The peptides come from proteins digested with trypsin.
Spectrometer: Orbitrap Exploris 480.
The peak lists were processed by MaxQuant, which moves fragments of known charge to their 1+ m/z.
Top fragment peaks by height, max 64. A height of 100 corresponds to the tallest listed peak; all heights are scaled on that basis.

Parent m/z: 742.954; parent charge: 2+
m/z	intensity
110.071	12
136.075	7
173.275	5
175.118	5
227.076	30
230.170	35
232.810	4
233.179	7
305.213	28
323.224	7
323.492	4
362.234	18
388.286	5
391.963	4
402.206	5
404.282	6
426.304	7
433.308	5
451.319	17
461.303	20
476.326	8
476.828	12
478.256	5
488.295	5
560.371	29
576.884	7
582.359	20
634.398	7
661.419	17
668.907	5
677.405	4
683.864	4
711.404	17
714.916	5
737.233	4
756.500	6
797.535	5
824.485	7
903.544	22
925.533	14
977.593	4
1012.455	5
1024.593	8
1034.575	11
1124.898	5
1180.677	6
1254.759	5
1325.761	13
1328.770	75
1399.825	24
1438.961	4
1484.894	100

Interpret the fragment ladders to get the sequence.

Precursor (2+) at m/z 742.954: neutral mass 1483.893 Da.

With water plus a proton (19.018) as the starting point, the y ladder from the C-terminus reads:
y1 451.319: +432.301 = K(+304.21)
y2 582.359: +131.040 = M
y3 711.404: +129.045 = E
y4 824.485: +113.081 = L/I
y5 925.533: +101.048 = T
y6 1024.593: +99.060 = V
How far from the last y ion to MH+? 460.31 = possibly R, or G + V, after taking off the terminal +304.21

The b series goes from the N-terminus, and its starting value is a proton (1.007):
b1 362.234: +361.227 = G with the terminal +304.21
b2 461.303: +99.069 = V
b3 560.371: +99.068 = V
b4 661.419: +101.048 = T
b6 903.544: +242.125 = possibly E + L/I
b7 1034.575: +131.031 = M
The whole peptide (MH+ - H2O) lies 432.32 above the last b ion, matching K(+304.21)

With a calculated mass of 1483.893 Da, (+304.21)-GVVTIEMK(+304.21) is the matched peptide. The steps do not tell L from I, so the letters chosen there are not shown by the ladders.

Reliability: 99%
Peak assignments: {"451.319": "y1", "582.359": "y2", "711.404": "y3", "824.485": "y4", "925.533": "y5", "1024.593": "y6", "362.234": "b1", "461.303": "b2", "560.371": "b3", "661.419": "b4", "903.544": "b6", "1034.575": "b7", "433.308": "a2", "1484.894": "precursor", "305.213": "whole tag"}